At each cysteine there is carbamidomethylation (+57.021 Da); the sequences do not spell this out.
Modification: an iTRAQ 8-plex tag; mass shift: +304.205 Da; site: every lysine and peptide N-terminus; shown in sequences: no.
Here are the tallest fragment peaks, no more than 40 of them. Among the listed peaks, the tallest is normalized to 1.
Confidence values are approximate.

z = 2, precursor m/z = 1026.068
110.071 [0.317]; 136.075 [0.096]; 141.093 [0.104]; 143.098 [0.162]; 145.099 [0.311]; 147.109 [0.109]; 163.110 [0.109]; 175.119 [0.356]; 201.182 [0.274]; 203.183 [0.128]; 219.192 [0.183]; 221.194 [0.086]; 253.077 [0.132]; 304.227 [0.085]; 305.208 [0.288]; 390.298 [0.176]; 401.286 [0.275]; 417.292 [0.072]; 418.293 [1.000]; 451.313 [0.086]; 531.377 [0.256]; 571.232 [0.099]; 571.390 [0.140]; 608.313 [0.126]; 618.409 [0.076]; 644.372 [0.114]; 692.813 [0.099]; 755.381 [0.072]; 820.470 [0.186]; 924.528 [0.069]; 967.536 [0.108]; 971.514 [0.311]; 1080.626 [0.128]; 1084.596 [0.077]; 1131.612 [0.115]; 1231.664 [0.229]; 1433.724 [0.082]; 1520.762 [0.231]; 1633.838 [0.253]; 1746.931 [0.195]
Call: IISSDFLPTEQDILR
Estimated confidence: 99%
Modified residues: only the fixed ones | Chemical formula: C85[13C]7H151N22[15N]O29 | Theoretical neutral mass: 2050.1253 Da | Bonds covered: 9 of 14 | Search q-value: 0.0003 | Source protein: Guanine nucleotide-binding protein subunit alpha (C7M84_011529, Q6ITD0) | Protein positions: 161-175 | Order taken from the database: S4-D5, P8-E10, Q11-D12
Fragment matches: y1 = 175.12, a1 = 390.30, y3 = 401.29, b1 = 418.29, b2 = 531.38, int. PTEQD = 571.23, b3 = 618.41, y5 = 644.37, b5 = 820.47, b6 = 967.54, y8 = 971.51, b7 = 1080.63, y9 = 1084.60, y10 = 1231.66, y12 = 1433.72, y13 = 1520.76, y14 = 1633.84

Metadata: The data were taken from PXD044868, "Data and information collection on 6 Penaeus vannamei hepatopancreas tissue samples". The origin of the sample is Penaeus vannamei. Enzymatic digestion was performed using trypsin. For these measurements the instrument was Q Exactive HF.